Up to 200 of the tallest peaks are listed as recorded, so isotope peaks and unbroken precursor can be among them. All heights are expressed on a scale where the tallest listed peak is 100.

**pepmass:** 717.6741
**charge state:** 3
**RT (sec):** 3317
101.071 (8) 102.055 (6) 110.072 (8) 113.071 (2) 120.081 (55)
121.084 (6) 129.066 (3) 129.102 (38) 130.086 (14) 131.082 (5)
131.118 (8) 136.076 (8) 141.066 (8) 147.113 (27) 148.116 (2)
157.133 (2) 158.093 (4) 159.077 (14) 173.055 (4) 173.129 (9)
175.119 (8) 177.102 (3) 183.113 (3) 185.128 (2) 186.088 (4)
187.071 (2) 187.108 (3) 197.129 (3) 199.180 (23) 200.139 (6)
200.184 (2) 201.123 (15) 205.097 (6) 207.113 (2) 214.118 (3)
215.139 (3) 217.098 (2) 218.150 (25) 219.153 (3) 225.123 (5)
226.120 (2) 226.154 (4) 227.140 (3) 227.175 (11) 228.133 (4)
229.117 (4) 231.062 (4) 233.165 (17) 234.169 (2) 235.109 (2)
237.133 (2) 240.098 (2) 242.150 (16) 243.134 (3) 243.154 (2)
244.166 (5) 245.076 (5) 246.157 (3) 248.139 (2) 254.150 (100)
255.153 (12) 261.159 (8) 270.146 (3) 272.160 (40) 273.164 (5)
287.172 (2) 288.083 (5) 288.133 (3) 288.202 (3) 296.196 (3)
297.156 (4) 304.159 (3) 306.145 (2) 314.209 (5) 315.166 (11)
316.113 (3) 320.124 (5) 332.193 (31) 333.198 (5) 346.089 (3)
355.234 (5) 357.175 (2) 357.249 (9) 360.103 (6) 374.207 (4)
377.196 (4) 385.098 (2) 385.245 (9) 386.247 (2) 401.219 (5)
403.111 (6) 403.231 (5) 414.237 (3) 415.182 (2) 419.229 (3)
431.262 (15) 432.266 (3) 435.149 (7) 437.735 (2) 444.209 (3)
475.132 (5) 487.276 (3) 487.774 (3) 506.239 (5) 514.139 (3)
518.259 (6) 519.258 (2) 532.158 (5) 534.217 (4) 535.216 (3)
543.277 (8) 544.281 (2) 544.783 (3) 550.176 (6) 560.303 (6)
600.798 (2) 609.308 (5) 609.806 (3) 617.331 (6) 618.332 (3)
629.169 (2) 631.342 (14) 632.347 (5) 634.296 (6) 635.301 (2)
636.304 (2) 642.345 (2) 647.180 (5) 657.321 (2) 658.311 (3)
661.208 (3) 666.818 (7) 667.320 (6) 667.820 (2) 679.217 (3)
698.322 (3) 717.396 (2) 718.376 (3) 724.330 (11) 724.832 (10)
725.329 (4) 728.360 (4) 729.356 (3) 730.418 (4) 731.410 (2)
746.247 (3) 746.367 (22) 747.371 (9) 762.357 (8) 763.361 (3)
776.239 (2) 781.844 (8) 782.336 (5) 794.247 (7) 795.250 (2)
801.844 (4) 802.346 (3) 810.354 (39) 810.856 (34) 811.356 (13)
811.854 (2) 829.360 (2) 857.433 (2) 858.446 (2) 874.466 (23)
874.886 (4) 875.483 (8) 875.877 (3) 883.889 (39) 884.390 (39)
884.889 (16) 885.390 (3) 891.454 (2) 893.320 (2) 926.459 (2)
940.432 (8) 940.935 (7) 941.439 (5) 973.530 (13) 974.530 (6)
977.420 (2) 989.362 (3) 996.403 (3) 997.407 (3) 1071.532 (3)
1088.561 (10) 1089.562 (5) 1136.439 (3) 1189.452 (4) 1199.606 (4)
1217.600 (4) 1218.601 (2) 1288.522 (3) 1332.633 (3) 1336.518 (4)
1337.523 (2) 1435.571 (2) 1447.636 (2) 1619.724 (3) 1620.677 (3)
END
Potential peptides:
1) ASLLFGDDDEDVKDAEVNAK (confidence 99%)
Elemental formula: C91H143N23O37 | Theoretical neutral mass: 2150.0015 Da | Precursor error: -0.5 ppm | Bond coverage: 18 of 19 | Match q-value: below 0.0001 | Protein: FI04011p (XRCC1, Q9Y095) | Organism: Drosophila melanogaster | Order not shown by the fragments: A1-S2
Fragment matches: imm. E at 102.06; imm. F at 120.08; imm. F isotope at 121.08; y1-H2O at 129.10; y1-NH3 at 130.09; a2 at 131.08; b2-H2O at 141.07; y1 at 147.11; y1 isotope at 148.12; NA-CO internal at 158.09; b2 at 159.08; GD internal at 173.06; FG-CO internal at 177.10; NA internal at 186.09; DA internal at 187.07; LL-CO internal at 199.18; y2-H2O at 200.14; LL-CO internal isotope at 200.18; y2-NH3 at 201.12; FG internal at 205.10; VN internal at 214.12; y2 at 218.15; y2 isotope at 219.15; LL internal at 227.18; EV internal at 229.12; DD internal at 231.06; LF-CO internal at 233.17; LF-CO internal isotope at 234.17; a3 at 244.17; DE internal at 245.08; b3-H2O at 254.15; b3-H2O isotope at 255.15; LF internal at 261.16; b3 at 272.16; b3 isotope at 273.16; GDD internal at 288.08; SLL-H2O internal at 296.20; SLL internal at 314.21; y3-NH3 at 315.17; DAE internal at 316.11; FGD internal at 320.12; y3 at 332.19; y3 isotope at 333.20; DDD internal at 346.09; a4 at 357.25; DDE internal at 360.10; b4 at 385.25; b4 isotope at 386.25; GDDD internal at 403.11; y4-NH3 at 414.24; DAEV internal at 415.18; y4 at 431.26; y4 isotope at 432.27; FGDD internal at 435.15; y8++ at 437.74; KDAE internal at 444.21; DDDE internal at 475.13; y5-NH3 at 543.28; y5-NH3 isotope at 544.28; y10++ at 544.78; y5 at 560.30; y11++ at 609.31; y11++ isotope at 609.81; y6 at 631.34; y6 isotope at 632.35; y12-NH3++ at 658.31; y12++ at 666.82; y12++ isotope at 667.32; y12++ 2nd isotope at 667.82; y13++ at 724.33; y13++ isotope at 724.83; y13++ 2nd isotope at 725.33; y7-H2O at 728.36; y7 at 746.37; y7 isotope at 747.37; y14++ at 781.84; y15-NH3++ at 801.84; y15-NH3++ isotope at 802.35; y15++ at 810.35; y15++ isotope at 810.86; y15++ 2nd isotope at 811.36; y15++ 3rd isotope at 811.85; y8-NH3 at 857.43; y8 at 874.47; y16-H2O++ at 874.89; y16++ at 883.89; y16++ isotope at 884.39; y16++ 2nd isotope at 884.89; y16++ 3rd isotope at 885.39; y17++ at 940.43; y17++ isotope at 940.94; y17++ 2nd isotope at 941.44; y9 at 973.53; y9 isotope at 974.53; y10-NH3 at 1071.53; y10 at 1088.56; y10 isotope at 1089.56; y11 at 1217.60; y11 isotope at 1218.60; y12 at 1332.63

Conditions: The sample was sourced from Drosophila melanogaster. Enzyme used for proteolysis: trypsin. The instrument was Q Exactive, and the fragmentation method was HCD.